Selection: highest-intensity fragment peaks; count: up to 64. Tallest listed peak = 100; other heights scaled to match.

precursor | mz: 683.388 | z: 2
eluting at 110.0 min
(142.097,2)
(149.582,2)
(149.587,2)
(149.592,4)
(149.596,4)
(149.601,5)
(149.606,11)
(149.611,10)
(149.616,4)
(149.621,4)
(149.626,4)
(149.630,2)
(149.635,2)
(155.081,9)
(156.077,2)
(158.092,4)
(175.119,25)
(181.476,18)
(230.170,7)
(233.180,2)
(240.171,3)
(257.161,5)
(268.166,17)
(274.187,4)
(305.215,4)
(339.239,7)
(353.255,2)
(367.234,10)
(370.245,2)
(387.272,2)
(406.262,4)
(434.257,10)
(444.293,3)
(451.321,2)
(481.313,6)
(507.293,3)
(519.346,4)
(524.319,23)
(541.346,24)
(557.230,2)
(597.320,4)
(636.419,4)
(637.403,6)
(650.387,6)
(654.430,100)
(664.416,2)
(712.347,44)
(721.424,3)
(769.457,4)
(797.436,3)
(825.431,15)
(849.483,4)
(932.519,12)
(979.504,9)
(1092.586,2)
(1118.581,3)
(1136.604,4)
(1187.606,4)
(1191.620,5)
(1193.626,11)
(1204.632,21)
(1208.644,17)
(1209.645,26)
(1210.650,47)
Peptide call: (+304.21)-EYDIPGLVR (99%)
Modified residues: a TMTpro tag on the N-terminus | Calculated mass: 1364.7625 Da | Explained intensity: 56% | Bonds covered: 8 of 8 | Neutral mass: 1364.761 Da
Ions assigned:
(142.097,2) n/a
(149.582,2) n/a
(149.587,2) n/a
(149.592,4) n/a
(149.596,4) n/a
(149.601,5) n/a
(149.606,11) n/a
(149.611,10) n/a
(149.616,4) n/a
(149.621,4) n/a
(149.626,4) n/a
(149.630,2) n/a
(149.635,2) n/a
(155.081,9) int PG
(156.077,2) n/a
(158.092,4) y1-NH3
(175.119,25) y1
(181.476,18) n/a
(230.170,7) n/a
(233.180,2) n/a
(240.171,3) n/a
(257.161,5) y2-NH3
(268.166,17) int IPG
(274.187,4) y2
(305.215,4) intact tag
(339.239,7) n/a
(353.255,2) n/a
(367.234,10) int PGLV
(370.245,2) y3-NH3
(387.272,2) y3
(406.262,4) a1
(434.257,10) b1
(444.293,3) y4
(451.321,2) n/a
(481.313,6) n/a
(507.293,3) n/a
(519.346,4) n/a
(524.319,23) y5-NH3
(541.346,24) y5
(557.230,2) n/a
(597.320,4) b2
(636.419,4) n/a
(637.403,6) y6-NH3
(650.387,6) n/a
(654.430,100) y6
(664.416,2) n/a
(712.347,44) b3
(721.424,3) n/a
(769.457,4) y7
(797.436,3) a4
(825.431,15) b4
(849.483,4) n/a
(932.519,12) y8
(979.504,9) b6
(1092.586,2) b7
(1118.581,3) n/a
(1136.604,4) n/a
(1187.606,4) n/a
(1191.620,5) n/a
(1193.626,11) n/a
(1204.632,21) n/a
(1208.644,17) n/a
(1209.645,26) n/a
(1210.650,47) n/a

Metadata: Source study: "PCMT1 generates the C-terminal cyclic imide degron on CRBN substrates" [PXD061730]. The study's record names Homo sapiens and Mus musculus. The study tests whether the enzyme PCMT1 forms the C-terminal cyclic imide degron recognised by cereblon (CRBN), and how PCMT1 and CRBN regulate substrates such as GLUL and PPA1. The deposited runs are high-pH fractions of one TMT-multiplexed proteome of hippocampus from wild-type and Crbn knockout mice, with 4 mice per genotype. Conditions of this sample: run type: fraction series; material: hippocampus; tmt channels: wild type and Crbn knockout mice (4 each); fraction: 4. Enzymatic digestion was performed using trypsin. The measurements used Orbitrap Eclipse as the mass spectrometer and HCD for fragmentation.